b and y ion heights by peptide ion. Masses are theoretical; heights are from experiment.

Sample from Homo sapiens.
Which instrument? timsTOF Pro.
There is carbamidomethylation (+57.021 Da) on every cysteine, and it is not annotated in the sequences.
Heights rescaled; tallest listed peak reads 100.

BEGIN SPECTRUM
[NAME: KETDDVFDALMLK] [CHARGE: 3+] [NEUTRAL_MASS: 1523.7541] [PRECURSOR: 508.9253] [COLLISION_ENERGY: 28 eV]
Peak m/z    rel. int. % Annotation
260.20      100         y(2)
419.23      54          y(7)++
474.22      74          b(4)
575.36      78          y(5)
589.25      95          b(5)
688.31      20          b(6)
690.39      97          y(6)
837.45      62          y(7)
END SPECTRUM

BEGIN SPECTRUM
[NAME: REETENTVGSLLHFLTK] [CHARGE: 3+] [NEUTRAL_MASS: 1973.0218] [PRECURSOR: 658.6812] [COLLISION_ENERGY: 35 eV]
Peak m/z    rel. int. % Annotation
248.16      30          y(2)
323.15      48          b(5)++
415.19      54          b(3)
430.69      70          b(7)++
508.30      45          y(9)++
508.31      28          y(4)
516.24      35          b(4)
608.36      56          y(11)++
645.28      33          b(5)
645.37      27          y(5)
665.38      66          y(12)++
733.87      39          b(13)++
758.46      31          y(6)
759.33      100         b(6)
860.37      41          b(7)
863.94      18          b(15)++
871.54      26          y(7)
958.57      21          y(8)
959.44      18          b(8)
1015.59     70          y(9)
1016.46     21          b(9)
1103.50     8           b(10)
1114.66     26          y(10)
1216.58     48          b(11)
1329.66     17          b(12)
END SPECTRUM

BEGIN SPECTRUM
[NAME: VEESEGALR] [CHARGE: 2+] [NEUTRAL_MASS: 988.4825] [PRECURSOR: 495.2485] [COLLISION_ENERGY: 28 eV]
Peak m/z    rel. int. % Annotation
229.12      77          b(2)
288.20      67          y(2)
416.26      91          y(4)
545.30      70          y(5)
632.34      54          y(6)
761.38      100         y(7)
890.42      37          y(8)
END SPECTRUM

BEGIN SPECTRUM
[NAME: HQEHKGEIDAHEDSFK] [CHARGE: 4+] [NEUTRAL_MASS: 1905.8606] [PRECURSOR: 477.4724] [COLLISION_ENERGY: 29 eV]
Peak m/z    rel. int. % Annotation
266.12      26          b(2)
294.18      23          y(2)
330.66      18          b(5)++
381.21      21          y(3)
381.67      38          y(6)++
395.17      23          b(3)
417.19      5           y(7)++
423.70      40          b(7)++
480.24      61          b(8)++
496.24      21          y(4)
532.23      42          b(4)
537.75      100         b(9)++
573.27      36          b(10)++
624.28      22          y(11)++
625.28      36          y(5)
641.80      31          b(11)++
660.32      17          b(5)
688.33      35          y(12)++
706.32      22          b(12)++
717.34      26          b(6)
762.34      29          y(6)
833.38      17          y(7)
846.39      19          b(7)
948.41      22          y(8)
959.47      7           b(8)
1061.49     26          y(9)
1074.50     22          b(9)
1145.53     10          b(10)
END SPECTRUM

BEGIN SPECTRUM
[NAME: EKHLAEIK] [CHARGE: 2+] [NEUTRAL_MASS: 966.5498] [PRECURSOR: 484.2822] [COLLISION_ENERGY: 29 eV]
Peak m/z    rel. int. % Annotation
395.20      46          b(3)
460.28      84          y(4)
508.29      44          b(4)
573.36      46          y(5)
708.37      100         b(6)
710.42      39          y(6)
821.45      31          b(7)
END SPECTRUM

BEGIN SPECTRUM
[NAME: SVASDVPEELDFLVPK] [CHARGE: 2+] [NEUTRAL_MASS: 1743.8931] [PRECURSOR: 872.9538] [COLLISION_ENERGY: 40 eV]
Peak m/z    rel. int. % Annotation
244.17      59          y(2)
345.18      32          b(4)
460.20      61          b(5)
559.27      100         b(6)
603.39      35          y(5)
718.41      55          y(6)
831.50      73          y(7)
960.54      44          y(8)
1186.64     35          y(10)
1285.70     41          y(11)
1402.67     34          b(13)
1487.76     55          y(13)
END SPECTRUM

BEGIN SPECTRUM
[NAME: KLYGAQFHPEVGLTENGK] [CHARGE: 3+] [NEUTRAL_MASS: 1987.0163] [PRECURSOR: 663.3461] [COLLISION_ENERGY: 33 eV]
Peak m/z    rel. int. % Annotation
405.25      49          b(3)
447.22      64          y(4)
586.30      78          b(10)++
590.80      77          y(11)++
635.83      47          b(11)++
661.35      35          y(6)
661.37      66          b(6)
664.34      88          y(12)++
664.34      53          b(12)++
718.37      41          y(7)
728.36      42          y(13)++
763.88      89          y(14)++
792.39      62          y(15)++
817.44      91          y(8)
873.93      60          y(16)++
892.95      100         b(16)++
930.47      78          y(17)++
945.49      41          b(8)
946.48      60          y(9)
1043.54     60          y(10)
1180.60     31          y(11)
1327.66     25          y(12)
END SPECTRUM

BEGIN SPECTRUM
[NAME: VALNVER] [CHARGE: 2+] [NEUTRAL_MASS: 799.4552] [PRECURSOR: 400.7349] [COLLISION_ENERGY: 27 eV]
Peak m/z    rel. int. % Annotation
398.24      8           b(4)
403.23      18          y(3)
497.31      24          b(5)
517.27      37          y(4)
630.36      62          y(5)
701.39      100         y(6)
END SPECTRUM

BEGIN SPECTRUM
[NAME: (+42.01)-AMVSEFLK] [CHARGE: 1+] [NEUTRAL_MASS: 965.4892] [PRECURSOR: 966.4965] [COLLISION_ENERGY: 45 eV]
Peak m/z    rel. int. % Annotation
344.16      81          b(3)
431.20      75          b(4)
536.31      100         y(4)
560.24      83          b(5)
623.34      77          y(5)
707.31      70          b(6)
END SPECTRUM

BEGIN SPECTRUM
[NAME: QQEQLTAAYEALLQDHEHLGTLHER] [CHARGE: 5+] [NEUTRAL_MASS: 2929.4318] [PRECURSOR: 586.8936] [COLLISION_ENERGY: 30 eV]
Peak m/z    rel. int. % Annotation
386.17      5           b(3)
441.22      27          y(3)
514.23      31          b(4)
546.28      49          y(9)++
554.30      48          y(4)
614.81      64          y(10)++
627.31      100         b(5)
655.35      58          y(5)
672.33      47          y(11)++
712.37      35          y(6)
728.36      15          b(6)
736.36      50          y(12)++
792.90      50          y(13)++
825.46      28          y(7)
849.44      57          y(14)++
870.43      41          b(8)
884.96      84          y(15)++
949.48      25          y(16)++
962.52      19          y(8)
1031.01     42          y(17)++
1033.49     55          b(9)
1091.56     26          y(9)
1228.62     25          y(10)
1343.65     42          y(11)
END SPECTRUM

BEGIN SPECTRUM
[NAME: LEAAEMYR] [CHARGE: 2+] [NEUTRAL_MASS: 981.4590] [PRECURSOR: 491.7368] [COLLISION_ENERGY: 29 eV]
Peak m/z    rel. int. % Annotation
243.13      30          b(2)
469.22      14          y(3)
598.27      30          y(4)
645.29      39          b(6)
669.30      13          y(5)
740.34      100         y(6)
869.38      19          y(7)
END SPECTRUM